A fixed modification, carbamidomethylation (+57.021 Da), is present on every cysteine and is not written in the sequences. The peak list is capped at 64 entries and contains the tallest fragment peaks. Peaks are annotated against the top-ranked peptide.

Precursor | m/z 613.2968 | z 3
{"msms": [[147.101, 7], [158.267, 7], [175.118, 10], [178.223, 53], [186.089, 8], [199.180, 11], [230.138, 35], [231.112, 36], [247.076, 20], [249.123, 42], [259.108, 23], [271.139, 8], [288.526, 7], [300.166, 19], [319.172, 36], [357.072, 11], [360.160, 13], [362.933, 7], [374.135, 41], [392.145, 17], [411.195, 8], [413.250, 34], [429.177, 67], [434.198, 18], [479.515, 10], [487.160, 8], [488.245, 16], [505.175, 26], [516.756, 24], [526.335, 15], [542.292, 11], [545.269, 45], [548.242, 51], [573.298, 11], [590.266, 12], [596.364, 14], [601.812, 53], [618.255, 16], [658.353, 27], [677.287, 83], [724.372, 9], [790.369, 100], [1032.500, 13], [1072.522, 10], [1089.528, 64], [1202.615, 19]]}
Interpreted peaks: 790.369 -> y7 | 677.287 -> y6 | 1089.528 -> y9 | 601.812 -> y10^2 | 548.242 -> y5 | 545.269 -> y9^2 | 249.123 -> a2 | 374.135 -> b3-H2O | 319.172 -> y3 | 413.250 -> internal-LGK(gg) | 658.353 -> y11^2 | 505.175 -> b4-H2O | 516.756 -> y8^2 | 259.108 -> b2-H2O | 247.076 -> internal-DM | 1202.615 -> y10 | 300.166 -> internal-GK(gg) | 434.198 -> y4 | 392.145 -> b3 | 618.255 -> b5-H2O | 526.335 -> internal-ILGK(gg) | 1032.500 -> y8 | 360.160 -> internal-DMI | 542.292 -> internal-GK(gg)LE | 175.118 -> y1
Candidate: EFDMILGK(gg)LENDGSR
Assignment confidence: 99%
Modifications: a diglycine remnant of ubiquitin on K8 | Precursor mass error: +0.5 ppm | Share of listed intensity explained: 70% | Backbone bonds with an ion: 11 of 14 | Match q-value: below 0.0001 | Species: Homo sapiens | Order not shown by the fragments: E1-D3, G13-S14

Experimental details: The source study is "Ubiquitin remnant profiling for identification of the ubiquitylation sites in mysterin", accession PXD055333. The sample is from Homo sapiens. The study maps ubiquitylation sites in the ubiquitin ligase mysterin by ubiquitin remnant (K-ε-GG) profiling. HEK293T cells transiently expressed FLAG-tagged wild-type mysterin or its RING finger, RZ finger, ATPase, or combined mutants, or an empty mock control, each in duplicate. Protein digestion was performed with trypsin. Acquired on Orbitrap Fusion Lumos with HCD.